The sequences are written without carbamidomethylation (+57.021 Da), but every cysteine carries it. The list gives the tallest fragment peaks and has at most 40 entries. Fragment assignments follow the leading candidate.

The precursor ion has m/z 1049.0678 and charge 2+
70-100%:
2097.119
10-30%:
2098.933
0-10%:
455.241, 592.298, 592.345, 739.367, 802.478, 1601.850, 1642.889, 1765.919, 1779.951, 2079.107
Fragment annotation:
m/z 592.345: y5
m/z 802.478: y7
m/z 1642.889: y14
m/z 1779.951: y15
m/z 455.241: b4
m/z 592.298: b5
m/z 739.367: b6
m/z 1765.919: b15
m/z 2097.119: p
Best candidate: FAVHHFSQEVLPIFLNAK, probability 0.90
Modifications: none
Formula: C101H149N25O24
Calculated monoisotopic mass: 2096.1207 Da
Matched intensity: 88%
From protein: Aspartate--tRNA ligase, mitochondrial (Dars2, Q8BIP0)
Position in protein: 389-406
Protein's organism: Mus musculus
Residues whose order the peaks leave open: F1-V3, S7-L11, P12-I13, F14-L15, N16-K18

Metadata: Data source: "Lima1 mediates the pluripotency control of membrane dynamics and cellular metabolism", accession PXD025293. Sample source (organism): Mus musculus. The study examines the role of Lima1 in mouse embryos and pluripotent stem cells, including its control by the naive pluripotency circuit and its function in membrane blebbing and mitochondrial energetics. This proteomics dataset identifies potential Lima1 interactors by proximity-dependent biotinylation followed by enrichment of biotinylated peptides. Recorded for this sample: treatment: proximity-dependent biotinylation of Lima1 interactors; extract: anti-biotin antibody enrichment of biotinylated peptides. The proteins were cleaved with trypsin. Acquisition was done on timsTOF Pro. The peak lists were processed by MaxQuant, which moves fragments of known charge to their 1+ m/z.